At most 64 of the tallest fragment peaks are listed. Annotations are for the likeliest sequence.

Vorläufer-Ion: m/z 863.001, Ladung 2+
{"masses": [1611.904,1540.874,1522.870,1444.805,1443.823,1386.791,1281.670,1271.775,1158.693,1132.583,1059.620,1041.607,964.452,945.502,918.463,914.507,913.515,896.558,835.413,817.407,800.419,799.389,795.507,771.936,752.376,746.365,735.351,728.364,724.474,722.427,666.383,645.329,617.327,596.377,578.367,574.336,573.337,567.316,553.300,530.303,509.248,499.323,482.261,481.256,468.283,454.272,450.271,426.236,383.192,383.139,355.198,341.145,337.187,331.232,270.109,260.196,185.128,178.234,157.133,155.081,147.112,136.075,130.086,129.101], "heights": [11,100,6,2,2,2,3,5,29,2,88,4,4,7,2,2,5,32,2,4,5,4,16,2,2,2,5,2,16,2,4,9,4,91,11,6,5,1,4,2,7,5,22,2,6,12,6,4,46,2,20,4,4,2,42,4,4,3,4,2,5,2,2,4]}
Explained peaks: 1540.874 y15, 596.377 y6, 1059.620 y10, 383.192 PGDL internal, 270.109 PGD internal, 896.558 y9, 1158.693 y11, 482.261 PGDLV internal, 724.474 y7, 795.507 y8, 1611.904 y16, 645.329 PGDLVY internal, 1522.870 y15-H2O, 450.271 PPAAL internal, 147.112 y1, 1271.775 y12, 499.323 y5, 129.101 y1-H2O, 1041.607 y10-H2O, 157.133 a2, 337.187 PPAA internal, 260.196 y2, 341.145 APGD internal, 185.128 b2, 666.383 b7, 1443.823 y14, 1386.791 y13, 155.081 PG internal, 130.086 y1-NH3, 136.075 imm Y, 331.232 y3, 530.303 y10++, 722.427 y14++, 567.316 b6
Putative peptide: IAPGDLVYTAKPPAALK
Estimated confidence: 0.99
PTMs: none
Theoretical neutral mass: 1723.9873 Da
Matched intensity: 81%
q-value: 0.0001

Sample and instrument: The study's record names Spodoptera frugiperda and Trichoplusia ni. Recorded for this sample: strain: High Five; material: cells; extract: tryptic peptides, high pH reversed-phase prefractionated; method: MaxQuant Andromeda peak list, HCD FTMS. The proteins were cleaved with trypsin. Fragment m/z values are singly charged equivalents where a charge could be assigned, and as recorded otherwise.